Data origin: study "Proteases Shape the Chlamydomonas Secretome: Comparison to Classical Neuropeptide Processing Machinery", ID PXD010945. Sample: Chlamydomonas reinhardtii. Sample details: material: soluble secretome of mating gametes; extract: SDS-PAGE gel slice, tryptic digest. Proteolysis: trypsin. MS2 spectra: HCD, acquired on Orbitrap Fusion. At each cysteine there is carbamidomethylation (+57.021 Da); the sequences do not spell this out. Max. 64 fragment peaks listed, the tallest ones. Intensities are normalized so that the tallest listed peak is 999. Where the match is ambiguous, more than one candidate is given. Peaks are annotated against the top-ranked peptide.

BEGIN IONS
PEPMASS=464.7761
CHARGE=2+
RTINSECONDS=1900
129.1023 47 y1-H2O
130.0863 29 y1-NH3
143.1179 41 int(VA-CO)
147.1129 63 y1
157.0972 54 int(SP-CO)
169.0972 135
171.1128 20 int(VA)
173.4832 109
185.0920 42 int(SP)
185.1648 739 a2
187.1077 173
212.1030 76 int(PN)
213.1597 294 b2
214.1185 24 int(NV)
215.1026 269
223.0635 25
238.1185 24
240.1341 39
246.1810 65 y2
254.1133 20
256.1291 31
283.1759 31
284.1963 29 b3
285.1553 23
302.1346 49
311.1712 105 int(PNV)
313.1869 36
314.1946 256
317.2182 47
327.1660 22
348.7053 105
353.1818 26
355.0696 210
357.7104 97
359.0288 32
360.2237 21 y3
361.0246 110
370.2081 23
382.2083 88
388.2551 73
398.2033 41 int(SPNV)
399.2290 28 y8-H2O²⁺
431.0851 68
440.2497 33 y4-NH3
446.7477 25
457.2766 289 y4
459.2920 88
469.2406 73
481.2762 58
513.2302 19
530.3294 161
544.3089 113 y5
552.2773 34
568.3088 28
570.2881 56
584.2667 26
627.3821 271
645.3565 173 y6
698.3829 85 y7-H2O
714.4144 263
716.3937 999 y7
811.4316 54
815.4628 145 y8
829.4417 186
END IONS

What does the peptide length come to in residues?
Peptide length = 9 residues.

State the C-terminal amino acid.
Lysine, symbol K.

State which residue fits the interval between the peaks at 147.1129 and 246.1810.
Peak-to-peak difference 99.0681; matches valine (V), residue mass 99.0684.

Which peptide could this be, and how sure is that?
IVATSPNVK
Confidence: very high, 99%
Alternative assignments: n/a
Looks chimeric with: VDSPAAAAVK/2 at m/z 464.76, with 215.1026 b2; 302.1346 b3; 317.2182 y3; 388.2551 y4; 459.2920 y5; 530.3294 y6; 627.3821 y7; 714.4144 y8; 829.4417 y9